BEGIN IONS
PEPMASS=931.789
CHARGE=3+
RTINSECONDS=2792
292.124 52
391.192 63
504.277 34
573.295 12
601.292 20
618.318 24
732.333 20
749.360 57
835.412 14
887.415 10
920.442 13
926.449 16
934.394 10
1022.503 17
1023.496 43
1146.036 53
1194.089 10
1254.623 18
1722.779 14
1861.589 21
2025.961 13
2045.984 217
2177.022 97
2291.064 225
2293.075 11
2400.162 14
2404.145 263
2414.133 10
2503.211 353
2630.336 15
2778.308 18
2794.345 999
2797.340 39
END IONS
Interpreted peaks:
| m/z | ion |
|---|---|
| 1022.503 | y9 |
| 292.124 | b2 +YQ |
| 391.192 | b3 +V |
| 504.277 | b4 +L |
| 618.318 | b5 +N |
| 749.360 | b6 +M |
| 601.292 | b5-NH3 |
| 732.333 | b6-NH3 |
| 2400.162 | b21-NH3 |
What it could be:
* YQVLNMPNLNADQRNGFIQSLKDD, 0.90
Molecular formula: C120H189N35O40S
Share of listed intensity explained: 11%
Backbone bonds with an ion: 6 of 23
Protein's organism: Staphylococcus aureus
Order taken from the database: Y1-Q2, P7-N15, G16-D24

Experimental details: Origin (species): Homo sapiens. Experimental condition: material: pleural effusion cells; clinical group: epithelioid malignant pleural mesothelioma; extract: HLA class I peptides (W6/32 immunoprecipitation). No protease was used to prepare these peptides. The mass spectrometer used for acquisition was Bruker Daltonics timsTOF series.